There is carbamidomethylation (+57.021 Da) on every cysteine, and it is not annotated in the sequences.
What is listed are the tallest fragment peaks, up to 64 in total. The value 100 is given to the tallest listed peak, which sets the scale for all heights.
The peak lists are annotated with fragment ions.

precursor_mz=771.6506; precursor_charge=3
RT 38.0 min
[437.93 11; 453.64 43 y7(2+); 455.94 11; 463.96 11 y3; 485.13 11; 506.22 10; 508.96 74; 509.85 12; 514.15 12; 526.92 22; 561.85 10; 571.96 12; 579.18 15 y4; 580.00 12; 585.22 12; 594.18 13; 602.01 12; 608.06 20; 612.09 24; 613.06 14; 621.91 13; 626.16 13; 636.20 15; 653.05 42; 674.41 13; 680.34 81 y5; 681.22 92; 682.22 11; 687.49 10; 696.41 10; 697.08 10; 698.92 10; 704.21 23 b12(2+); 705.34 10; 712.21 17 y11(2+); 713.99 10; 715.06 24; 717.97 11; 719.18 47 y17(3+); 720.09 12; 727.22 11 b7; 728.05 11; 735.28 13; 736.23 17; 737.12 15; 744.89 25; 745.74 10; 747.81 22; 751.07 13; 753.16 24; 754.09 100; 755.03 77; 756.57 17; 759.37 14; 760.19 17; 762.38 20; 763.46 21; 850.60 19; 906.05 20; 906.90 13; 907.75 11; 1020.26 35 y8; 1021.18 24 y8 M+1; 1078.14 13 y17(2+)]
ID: ASDPLENYCKDNPETDECR (0.99)
Elemental formula: C92H141N27O39S2
Theoretical neutral mass: 2311.9321 Da
Precursor error: -0.9 ppm
Matched intensity: 23%
Bonds covered: 8 of 18
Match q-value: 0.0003
Measured neutral mass: 2311.930 Da
Order not fixed by the main ion series: A1-S2, D3-N7, C9-D11, P13-E14, E17-R19

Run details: The sample was digested using trypsin. These are CID spectra. Fragments were measured at unit resolution, so match them within 0.5 m/z.